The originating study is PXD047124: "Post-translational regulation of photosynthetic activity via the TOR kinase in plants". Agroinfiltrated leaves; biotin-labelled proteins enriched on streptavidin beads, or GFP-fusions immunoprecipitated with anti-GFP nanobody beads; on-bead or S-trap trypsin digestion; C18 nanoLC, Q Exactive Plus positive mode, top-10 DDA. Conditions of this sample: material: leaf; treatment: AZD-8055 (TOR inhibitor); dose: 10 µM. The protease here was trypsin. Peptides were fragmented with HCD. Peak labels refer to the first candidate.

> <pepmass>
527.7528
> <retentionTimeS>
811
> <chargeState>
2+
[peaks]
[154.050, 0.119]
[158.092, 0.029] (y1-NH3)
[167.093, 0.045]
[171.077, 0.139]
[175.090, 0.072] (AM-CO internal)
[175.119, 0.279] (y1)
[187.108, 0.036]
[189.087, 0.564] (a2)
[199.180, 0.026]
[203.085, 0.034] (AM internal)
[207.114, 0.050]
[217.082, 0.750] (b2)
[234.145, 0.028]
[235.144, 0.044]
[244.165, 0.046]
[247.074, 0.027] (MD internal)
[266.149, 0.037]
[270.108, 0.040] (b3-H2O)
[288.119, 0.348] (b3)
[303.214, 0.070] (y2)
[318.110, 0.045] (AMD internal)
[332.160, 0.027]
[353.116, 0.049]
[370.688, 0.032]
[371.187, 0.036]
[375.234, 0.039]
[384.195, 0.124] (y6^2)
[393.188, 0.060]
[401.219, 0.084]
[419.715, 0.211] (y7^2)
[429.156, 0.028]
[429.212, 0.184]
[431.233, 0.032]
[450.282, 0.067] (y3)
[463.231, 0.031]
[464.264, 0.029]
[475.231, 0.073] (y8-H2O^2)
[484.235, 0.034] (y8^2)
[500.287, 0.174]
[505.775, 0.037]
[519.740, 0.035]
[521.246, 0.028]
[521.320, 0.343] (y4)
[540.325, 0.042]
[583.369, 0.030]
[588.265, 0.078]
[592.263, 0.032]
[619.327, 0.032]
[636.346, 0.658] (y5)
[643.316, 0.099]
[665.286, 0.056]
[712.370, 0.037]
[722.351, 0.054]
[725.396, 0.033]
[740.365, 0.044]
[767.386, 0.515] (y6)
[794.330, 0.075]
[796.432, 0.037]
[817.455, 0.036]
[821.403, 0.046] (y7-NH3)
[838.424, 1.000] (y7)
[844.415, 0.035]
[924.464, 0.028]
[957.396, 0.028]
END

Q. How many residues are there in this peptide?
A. Residues: 9.

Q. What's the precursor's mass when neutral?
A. The value is 1053.491 Da, the product of (m/z − 1.00728) and 2.

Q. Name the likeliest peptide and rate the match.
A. SEAMDAFKR
Conf.: 0.99
Also possible: -

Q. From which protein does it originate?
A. Heterogeneous nuclear ribonucleoprotein R-like isoform X1 (LOC104213308, A0A1U7VGV6, Nicotiana sylvestris), residues 344 to 352 (shared; other genes: 4).

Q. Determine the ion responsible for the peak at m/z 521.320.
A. m/z 521.320 is y4: the last 4 residues (AFKR), charge 1+.

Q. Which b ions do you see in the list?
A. b2 and b3.

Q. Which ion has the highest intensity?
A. Ion y7 is the peak at m/z 838.424: the last 7 residues (AMDAFKR), charge 1+.